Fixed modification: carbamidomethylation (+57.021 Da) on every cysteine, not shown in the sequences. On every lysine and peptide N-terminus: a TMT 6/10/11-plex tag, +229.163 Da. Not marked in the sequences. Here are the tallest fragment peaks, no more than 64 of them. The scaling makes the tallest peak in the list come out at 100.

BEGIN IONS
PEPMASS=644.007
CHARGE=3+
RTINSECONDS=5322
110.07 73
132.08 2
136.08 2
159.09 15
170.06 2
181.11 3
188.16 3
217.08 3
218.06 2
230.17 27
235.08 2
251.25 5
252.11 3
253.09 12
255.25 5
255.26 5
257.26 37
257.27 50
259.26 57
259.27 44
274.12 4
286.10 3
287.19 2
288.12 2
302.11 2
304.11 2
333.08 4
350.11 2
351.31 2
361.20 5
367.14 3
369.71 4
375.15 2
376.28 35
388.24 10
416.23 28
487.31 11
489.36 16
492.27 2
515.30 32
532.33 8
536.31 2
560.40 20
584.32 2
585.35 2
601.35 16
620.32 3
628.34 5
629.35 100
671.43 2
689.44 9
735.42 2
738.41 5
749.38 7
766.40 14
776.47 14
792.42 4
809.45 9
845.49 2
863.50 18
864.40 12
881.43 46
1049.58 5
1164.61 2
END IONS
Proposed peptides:
1) GEVNHDWSSEAIK - 0.99
Mods: only the fixed ones; Calculated monoisotopic mass: 1928.9998 Da; Bond coverage: 12 of 12; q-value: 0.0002; Protein's organism: Mytilus galloprovincialis; Measured neutral mass: 1928.999 Da; Order not fixed by the main ion series: none
Annotation: 376.28 (y1); 489.36 (y2); 560.40 (y3); 689.44 (y4); 776.47 (y5); 863.50 (y6); 1049.58 (y7); 1164.61 (y8); 287.19 (b1); 416.23 (b2); 515.30 (b3); 629.35 (b4); 766.40 (b5); 881.43 (b6); 671.43 (y4-H2O); 845.49 (y6-H2O); 749.38 (b5-NH3); 864.40 (b6-NH3); 388.24 (a2); 487.31 (a3); 601.35 (a4); 738.41 (a5); 217.08 (SE internal); 252.11 (NH internal); 253.09 (HD internal); 274.12 (WS internal); 286.10 (SSE-H2O internal); 288.12 (SEA internal); 302.11 (DW internal); 304.11 (SSE internal); 367.14 (NHD internal); 375.15 (SSEA internal); 110.07 (immonium H); 159.09 (immonium W); 230.17 (tag ion)

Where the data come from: organism=Mytilus galloprovincialis. The sample: material: oocytes; multiplexed conditions: seawater control, DMSO 1.5 M, ethylene glycol 1.5 M, each cryoprotectant with flash freezing or monitored slow freezing; fraction: 3. Protease used: trypsin. Note that the instrument was LTQ Orbitrap Elite.